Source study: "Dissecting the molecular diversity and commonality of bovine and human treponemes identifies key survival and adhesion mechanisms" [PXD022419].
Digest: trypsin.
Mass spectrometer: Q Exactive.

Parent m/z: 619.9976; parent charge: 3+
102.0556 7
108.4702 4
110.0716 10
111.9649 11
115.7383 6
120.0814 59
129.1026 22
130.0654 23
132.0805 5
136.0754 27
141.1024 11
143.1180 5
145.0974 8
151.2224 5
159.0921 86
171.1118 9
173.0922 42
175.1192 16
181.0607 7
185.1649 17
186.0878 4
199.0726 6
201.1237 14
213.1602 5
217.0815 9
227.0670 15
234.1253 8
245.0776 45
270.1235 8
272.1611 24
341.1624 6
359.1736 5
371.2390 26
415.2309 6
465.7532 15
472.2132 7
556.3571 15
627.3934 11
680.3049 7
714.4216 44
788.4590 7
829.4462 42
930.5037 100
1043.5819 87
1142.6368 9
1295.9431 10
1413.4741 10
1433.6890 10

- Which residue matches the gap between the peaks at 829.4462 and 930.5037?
  Taking the difference yields 101.0575, in agreement with threonine (T), residue mass 101.0477.

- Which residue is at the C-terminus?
  Arginine, R.

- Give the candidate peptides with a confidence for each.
  #1 EDLWTAVITDSAGKPVR | secure

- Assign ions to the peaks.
  a(1)	102.06
internal AV-28	143.12
internal TA-28	145.10
imm W	159.09
internal AV	171.11
internal TA	173.09
y(1)	175.12
internal VI-28	185.16
internal VI	213.16
a(2)	217.08
b(2)-18	227.07
b(2)	245.08
internal TAV	272.16
internal WTA-18	341.16
internal WTA	359.17
y(3)	371.24
y(8)(2+)	415.23
y(9)(2+)	465.75
y(5)	556.36
y(6)	627.39
y(7)	714.42
y(8)	829.45
y(9)	930.50
y(10)	1043.58
y(11)	1142.64

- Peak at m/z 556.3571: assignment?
  Peak at m/z 556.3571, assigned y(5): the last 5 residues (GKPVR), charge 1+.

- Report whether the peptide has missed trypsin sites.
  Missed sites: 0.

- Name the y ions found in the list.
  y1, y3, y5, y6, y7, y8, y9, y10 and y11.

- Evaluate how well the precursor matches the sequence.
  Theoretical m/z = 619.9950, thus error = +4.2 ppm.